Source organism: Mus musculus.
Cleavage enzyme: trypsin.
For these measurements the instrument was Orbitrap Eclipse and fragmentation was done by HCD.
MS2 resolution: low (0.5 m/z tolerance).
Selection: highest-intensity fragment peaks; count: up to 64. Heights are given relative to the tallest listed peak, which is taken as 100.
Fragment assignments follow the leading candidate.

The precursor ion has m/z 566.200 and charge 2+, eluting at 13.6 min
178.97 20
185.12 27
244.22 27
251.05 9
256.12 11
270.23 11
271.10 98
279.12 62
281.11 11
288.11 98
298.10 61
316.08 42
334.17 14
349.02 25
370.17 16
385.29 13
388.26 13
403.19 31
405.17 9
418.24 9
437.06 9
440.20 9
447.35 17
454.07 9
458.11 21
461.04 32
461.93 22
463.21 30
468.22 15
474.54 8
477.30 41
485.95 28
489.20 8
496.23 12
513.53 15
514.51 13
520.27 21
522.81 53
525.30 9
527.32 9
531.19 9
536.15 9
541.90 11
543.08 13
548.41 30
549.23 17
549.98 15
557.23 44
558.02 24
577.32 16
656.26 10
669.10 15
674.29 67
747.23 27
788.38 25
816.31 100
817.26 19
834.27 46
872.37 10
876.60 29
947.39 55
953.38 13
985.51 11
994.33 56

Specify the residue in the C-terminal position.
Cysteine, symbol C.

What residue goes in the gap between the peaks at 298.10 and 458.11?
Subtraction gives 160.01, which matches the residue mass of cysteine (C) with carbamidomethylation (160.03).

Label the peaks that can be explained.
m/z 178.97: y1+
m/z 316.08: y2+
m/z 463.21: y3+
m/z 520.27: y4+
m/z 577.32: y5+
m/z 674.29: y6+
m/z 834.27: y7+
m/z 994.33: y8+
m/z 298.10: b2+
m/z 458.11: b3+
m/z 816.31: b7+
m/z 953.38: b8+
m/z 477.30: b8++
m/z 440.20: b3-H2O+
m/z 557.23: p-H2O++
m/z 817.26: b7+ M+1

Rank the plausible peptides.
HC(+57.02)C(+57.02)PGGFHC(+57.02) 0.99